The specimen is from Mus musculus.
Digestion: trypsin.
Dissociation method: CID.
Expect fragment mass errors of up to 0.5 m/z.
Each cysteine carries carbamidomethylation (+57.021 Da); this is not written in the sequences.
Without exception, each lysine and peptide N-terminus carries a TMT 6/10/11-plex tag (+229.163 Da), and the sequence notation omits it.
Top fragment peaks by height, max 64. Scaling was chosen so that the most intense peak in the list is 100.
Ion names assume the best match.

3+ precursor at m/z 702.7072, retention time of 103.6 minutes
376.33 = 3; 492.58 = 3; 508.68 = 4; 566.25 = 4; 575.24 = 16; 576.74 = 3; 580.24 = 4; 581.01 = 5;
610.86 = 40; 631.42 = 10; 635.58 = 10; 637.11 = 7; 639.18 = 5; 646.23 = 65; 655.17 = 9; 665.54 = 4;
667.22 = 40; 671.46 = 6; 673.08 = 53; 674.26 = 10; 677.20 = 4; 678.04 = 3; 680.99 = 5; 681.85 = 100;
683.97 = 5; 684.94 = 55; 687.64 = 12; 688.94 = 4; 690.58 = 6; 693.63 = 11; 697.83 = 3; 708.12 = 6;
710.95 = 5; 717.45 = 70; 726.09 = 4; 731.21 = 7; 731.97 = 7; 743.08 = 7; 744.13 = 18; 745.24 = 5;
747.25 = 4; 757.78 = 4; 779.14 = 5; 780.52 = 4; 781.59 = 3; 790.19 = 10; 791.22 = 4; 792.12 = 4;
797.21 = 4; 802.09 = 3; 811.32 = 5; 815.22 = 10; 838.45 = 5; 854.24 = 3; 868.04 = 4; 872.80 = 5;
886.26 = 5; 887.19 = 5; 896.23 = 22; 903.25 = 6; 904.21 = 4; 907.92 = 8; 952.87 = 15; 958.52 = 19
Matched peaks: [(673.08, "y8"), (744.13, "y9"), (815.22, "y10"), (886.26, "y11"), (747.25, "b5"), (575.24, "b9++"), (610.86, "b10++"), (646.23, "b11++"), (681.85, "b12++"), (717.45, "b13++"), (958.52, "b19++"), (655.17, "y8-H2O"), (674.26, "y8 isotope"), (745.24, "y9 isotope")]
First choice: AFLADPSAFAAAAPAAAATTA - good, 90%
Theoretical neutral mass: 2105.0996 Da
Error: +0.1 ppm
Explained intensity: 53%
Bonds covered: 7 of 20
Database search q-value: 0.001
Protein match: Large ribosomal subunit protein uL10 (Rplp0, P14869)
Location: 267-287
Termini: one end was not made by the enzyme